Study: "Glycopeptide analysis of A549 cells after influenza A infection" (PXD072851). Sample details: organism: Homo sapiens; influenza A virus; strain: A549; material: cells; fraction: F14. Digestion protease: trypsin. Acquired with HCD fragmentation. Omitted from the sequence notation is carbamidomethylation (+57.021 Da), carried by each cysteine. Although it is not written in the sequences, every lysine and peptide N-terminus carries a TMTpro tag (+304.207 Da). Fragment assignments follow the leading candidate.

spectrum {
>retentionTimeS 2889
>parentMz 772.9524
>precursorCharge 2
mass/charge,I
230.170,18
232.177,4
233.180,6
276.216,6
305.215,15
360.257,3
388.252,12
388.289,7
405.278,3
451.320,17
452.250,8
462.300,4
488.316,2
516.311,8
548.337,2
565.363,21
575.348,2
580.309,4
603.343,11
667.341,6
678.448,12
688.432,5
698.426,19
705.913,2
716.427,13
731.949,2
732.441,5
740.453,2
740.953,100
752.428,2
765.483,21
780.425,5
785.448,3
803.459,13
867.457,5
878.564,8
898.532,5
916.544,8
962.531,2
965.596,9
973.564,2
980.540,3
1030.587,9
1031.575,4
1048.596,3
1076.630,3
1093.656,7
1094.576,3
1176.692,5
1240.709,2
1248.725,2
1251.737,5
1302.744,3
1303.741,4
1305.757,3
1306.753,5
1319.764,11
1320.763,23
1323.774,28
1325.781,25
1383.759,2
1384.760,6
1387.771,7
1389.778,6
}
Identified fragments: 305.215 -> cleaved tag, 451.320 -> y1, 452.250 -> b1, 516.311 -> b2-CH4SO, 548.337 -> y2-NH3, 565.363 -> y2, 580.309 -> b2, 603.343 -> b3-CH4SO, 667.341 -> b3, 678.448 -> y3, 716.427 -> b4-CH4SO, 740.953 -> precursor-CH4SO^2, 752.428 -> a4, 765.483 -> y4, 780.425 -> b4, 803.459 -> b5-CH4SO, 867.457 -> b5, 878.564 -> y5, 916.544 -> b6-CH4SO, 962.531 -> b6-H2O, 965.596 -> y6, 980.540 -> b6, 1030.587 -> b7-CH4SO, 1076.630 -> y7-NH3, 1093.656 -> y7, 1094.576 -> b7
Interpretation: M[Oxidation]QSLSLNK 0.99
PTMs: oxidation on M1; Chemical formula: C54[13C]14H119N13[15N]4O20S; Calculated mass: 1543.8889 Da; Precursor error: +0.9 ppm; Explained intensity: 55%; Backbone bonds with an ion: 7 of 7; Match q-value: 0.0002; Observed mass: 1543.890 Da